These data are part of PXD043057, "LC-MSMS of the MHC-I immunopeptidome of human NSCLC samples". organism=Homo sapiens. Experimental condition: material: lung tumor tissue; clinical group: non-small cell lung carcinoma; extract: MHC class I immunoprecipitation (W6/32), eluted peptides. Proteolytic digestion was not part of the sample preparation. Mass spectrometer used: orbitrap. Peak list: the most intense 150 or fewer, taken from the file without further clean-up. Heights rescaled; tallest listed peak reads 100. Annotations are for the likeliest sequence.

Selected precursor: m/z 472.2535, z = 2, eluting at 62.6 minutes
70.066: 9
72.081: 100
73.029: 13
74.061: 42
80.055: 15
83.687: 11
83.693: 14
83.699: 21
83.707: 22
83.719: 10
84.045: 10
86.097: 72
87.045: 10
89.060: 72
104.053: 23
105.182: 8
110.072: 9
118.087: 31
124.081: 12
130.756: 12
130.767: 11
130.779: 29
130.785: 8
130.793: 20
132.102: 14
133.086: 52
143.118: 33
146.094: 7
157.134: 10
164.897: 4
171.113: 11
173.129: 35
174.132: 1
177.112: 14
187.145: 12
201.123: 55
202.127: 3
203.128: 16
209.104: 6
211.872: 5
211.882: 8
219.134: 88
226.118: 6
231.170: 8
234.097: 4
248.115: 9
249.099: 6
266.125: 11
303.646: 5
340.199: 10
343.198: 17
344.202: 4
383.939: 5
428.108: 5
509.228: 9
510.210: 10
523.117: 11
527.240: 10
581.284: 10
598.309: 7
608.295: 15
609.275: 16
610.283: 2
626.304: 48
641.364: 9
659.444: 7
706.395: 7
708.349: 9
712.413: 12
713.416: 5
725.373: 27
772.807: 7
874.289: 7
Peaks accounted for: y1 at 118.087, y2 at 219.134, b2 at 266.125, b5 at 527.240, b6 at 626.304, b7 at 725.373, y2-H2O at 201.123, b2-H2O at 248.115, b2-NH3 at 249.099, b5-H2O at 509.228, b5-NH3 at 510.210, b6-H2O at 608.295, b6-NH3 at 609.275, b7-NH3 at 708.349, a6 at 598.309, imm(V) at 72.081, imm(T) at 74.061, imm(Q-NH3) at 84.045, imm(H) at 110.072, y2-H2O isotope at 202.127, b6-NH3 isotope at 610.283
Match: QHGGFVVTV
Estimated confidence: 0.99
Other contenders: -
Molecular formula: C43H66N12O12
Calculated mass: 942.4923 Da
Intensity explained: 40%
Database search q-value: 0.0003
Protein: SWI/SNF-related matrix-associated actin-dependent regulator of chromatin subfamily E member 1-related (HMG20B, Q9P0W2)
Taxon: Homo sapiens